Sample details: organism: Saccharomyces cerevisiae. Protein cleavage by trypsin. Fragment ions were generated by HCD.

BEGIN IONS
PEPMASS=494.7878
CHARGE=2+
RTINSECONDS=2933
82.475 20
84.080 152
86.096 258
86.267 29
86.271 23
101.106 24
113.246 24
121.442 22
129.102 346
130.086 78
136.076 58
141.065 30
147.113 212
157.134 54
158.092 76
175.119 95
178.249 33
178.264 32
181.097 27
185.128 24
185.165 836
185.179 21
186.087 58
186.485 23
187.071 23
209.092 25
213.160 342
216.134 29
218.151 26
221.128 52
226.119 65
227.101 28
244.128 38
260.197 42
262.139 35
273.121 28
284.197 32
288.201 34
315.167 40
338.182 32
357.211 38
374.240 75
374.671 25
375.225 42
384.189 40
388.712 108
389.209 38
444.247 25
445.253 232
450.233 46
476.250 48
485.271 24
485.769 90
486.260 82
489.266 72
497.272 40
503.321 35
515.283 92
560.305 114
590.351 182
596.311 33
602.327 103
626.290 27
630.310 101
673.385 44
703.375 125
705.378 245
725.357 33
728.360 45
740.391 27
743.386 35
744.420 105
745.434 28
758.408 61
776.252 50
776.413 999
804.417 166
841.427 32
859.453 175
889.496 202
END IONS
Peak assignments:
147.113  y1+ +K
262.139  y2+ +D
375.225  y3+ +L
503.321  y4+ +K
590.351  y5+ +S
705.378  y6+ +D
776.413  y7+ +A
388.712  y7++
889.496  y8+ +L
445.253  y8++
213.160  b2+ +VL
284.197  b3+ +A
486.260  b5+ +DS
129.102  y1-H2O+
130.086  y1-NH3+
244.128  y2-H2O+
357.211  y3-H2O+
758.408  y7-H2O+
185.165  a2+
157.134  int LA-CO
185.128  int LA
187.071  int AD
216.134  int SK
444.247  int DSKL
84.080  immonium K-NH3
86.096  immonium L/I
101.106  immonium K
Proposed peptides: {"VLADSKLDK": "near certain"}
PTMs: none
Theoretical neutral mass: 987.5601 Da
Mass error: +1.0 ppm
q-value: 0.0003
Order not shown by the fragments: none